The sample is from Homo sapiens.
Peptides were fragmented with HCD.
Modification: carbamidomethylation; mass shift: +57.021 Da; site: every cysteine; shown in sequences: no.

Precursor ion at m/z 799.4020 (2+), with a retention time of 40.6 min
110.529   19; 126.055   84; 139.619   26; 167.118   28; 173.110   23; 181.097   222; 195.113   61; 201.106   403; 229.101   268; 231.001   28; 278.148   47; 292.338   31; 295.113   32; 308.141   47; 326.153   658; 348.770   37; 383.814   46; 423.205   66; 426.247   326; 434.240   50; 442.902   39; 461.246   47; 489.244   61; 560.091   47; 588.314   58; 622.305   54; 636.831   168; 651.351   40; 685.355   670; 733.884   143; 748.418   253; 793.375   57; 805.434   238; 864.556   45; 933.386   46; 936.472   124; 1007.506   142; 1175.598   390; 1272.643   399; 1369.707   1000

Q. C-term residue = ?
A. That is arginine (R).

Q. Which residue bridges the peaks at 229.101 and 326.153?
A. The match is proline (P): gap 97.052, residue mass 97.053.

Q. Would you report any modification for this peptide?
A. No modifications to list.

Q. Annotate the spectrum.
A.
- y4, 426.247
- y7 +PGA, 651.351
- y8 +P, 748.418
- y9 +G, 805.434
- y10 +M, 936.472
- y11 +A, 1007.506
- y13 +PA, 1175.598
- y14 +P, 1272.643
- y14++, 636.831
- y15 +P, 1369.707
- y15++, 685.355
- y16++ +P, 733.884
- b2 +MP, 229.101
- b3 +P, 326.153
- b4 +P, 423.205
- b8, 793.375
- b3-H2O, 308.141
- a2, 201.106
- internal-PP-CO, 167.118
- internal-PP, 195.113
- internal-PPPAA, 434.240

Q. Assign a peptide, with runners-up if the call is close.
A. MPPPPAAMGPPGAPPGR (0.99)

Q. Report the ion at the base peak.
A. m/z 1369.707 is due to y15, that is, the last 15 residues (PPPAAMGPPGAPPGR), charge 1+.

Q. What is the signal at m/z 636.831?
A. mz=636.831; ion=y14++; description=the last 14 residues (PPAAMGPPGAPPGR), charge 2+

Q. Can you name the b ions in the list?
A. b2, b3, b4 and b8.